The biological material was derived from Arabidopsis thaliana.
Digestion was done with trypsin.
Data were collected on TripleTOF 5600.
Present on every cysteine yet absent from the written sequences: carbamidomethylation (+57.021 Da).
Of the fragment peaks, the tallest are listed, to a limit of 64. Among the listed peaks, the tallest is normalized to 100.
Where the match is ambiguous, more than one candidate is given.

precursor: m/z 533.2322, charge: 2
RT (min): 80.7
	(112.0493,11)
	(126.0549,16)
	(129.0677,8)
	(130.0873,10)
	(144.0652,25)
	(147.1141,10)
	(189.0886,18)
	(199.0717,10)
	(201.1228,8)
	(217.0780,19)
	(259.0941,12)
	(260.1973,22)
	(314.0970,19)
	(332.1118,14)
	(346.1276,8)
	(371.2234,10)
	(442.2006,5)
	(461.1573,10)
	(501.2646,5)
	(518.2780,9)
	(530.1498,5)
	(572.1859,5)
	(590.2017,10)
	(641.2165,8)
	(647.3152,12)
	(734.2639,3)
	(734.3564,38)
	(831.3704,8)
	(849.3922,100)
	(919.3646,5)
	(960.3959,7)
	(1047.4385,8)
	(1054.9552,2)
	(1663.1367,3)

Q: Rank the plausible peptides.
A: {"DTDSEEELK": 0.99}

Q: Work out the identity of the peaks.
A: 130.0873 [y1-NH3] | 147.1141 [y1] | 189.0886 [a2] | 199.0717 [b2-H2O] | 217.0780 [b2] | 259.0941 [EE internal] | 260.1973 [y2] | 314.0970 [b3-H2O] | 332.1118 [b3] | 346.1276 [SEE internal] | 371.2234 [y3-H2O] | 501.2646 [y4-NH3] | 518.2780 [y4] | 647.3152 [y5] | 734.3564 [y6] | 831.3704 [y7-H2O] | 849.3922 [y7] | 919.3646 [b8]

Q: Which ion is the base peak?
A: m/z 849.3922 is identified as y7, representing the last 7 residues (DSEEELK), charge 1+.

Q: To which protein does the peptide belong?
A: Calmodulin-1 (CAM1, P0DH95), residues 79 to 87 (shared; other genes: 9).

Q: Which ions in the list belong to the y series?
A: y1, y2, y4, y5, y6 and y7.